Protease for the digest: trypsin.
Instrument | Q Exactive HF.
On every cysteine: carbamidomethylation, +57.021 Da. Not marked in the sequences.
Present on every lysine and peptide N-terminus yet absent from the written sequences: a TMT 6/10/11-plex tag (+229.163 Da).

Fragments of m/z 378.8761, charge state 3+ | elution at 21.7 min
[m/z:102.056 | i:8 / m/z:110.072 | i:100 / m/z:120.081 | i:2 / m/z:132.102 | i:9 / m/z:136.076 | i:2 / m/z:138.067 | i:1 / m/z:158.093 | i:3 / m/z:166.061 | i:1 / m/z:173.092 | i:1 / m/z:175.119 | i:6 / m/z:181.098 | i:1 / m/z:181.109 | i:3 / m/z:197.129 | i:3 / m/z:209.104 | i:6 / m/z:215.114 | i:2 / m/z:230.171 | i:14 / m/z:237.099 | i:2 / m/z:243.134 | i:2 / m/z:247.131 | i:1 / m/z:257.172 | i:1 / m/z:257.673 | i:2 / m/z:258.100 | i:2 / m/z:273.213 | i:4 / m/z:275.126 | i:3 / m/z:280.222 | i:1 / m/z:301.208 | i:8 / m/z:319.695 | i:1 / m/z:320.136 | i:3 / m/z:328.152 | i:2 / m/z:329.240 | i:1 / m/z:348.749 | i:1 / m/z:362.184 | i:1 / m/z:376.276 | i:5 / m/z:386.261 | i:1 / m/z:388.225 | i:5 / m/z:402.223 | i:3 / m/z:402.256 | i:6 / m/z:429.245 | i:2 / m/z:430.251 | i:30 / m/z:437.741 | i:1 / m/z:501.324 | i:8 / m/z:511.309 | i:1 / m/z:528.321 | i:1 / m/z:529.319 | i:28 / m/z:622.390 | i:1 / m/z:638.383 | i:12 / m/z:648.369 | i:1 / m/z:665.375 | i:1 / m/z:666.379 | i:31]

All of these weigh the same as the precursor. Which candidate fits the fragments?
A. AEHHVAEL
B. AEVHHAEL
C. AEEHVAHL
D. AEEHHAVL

B fits best.

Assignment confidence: 99%
Fragment matches: imm H at 110.072, b4+ at 666.379, b2+ at 430.251, b3+ at 529.319, tag ion at 230.171, a4+ at 638.383, y1+ at 132.102, a3+ at 501.324, imm E at 102.056, b1+ at 301.208, a2+ at 402.256, int HA at 209.104, a1+ at 273.213, int HH at 275.126, b5++ at 402.223, int HA-CO at 181.109, y2-H2O+ at 243.134, int HH-CO at 247.131, b4-H2O+ at 648.369, b6++ at 437.741, b3-H2O+ at 511.309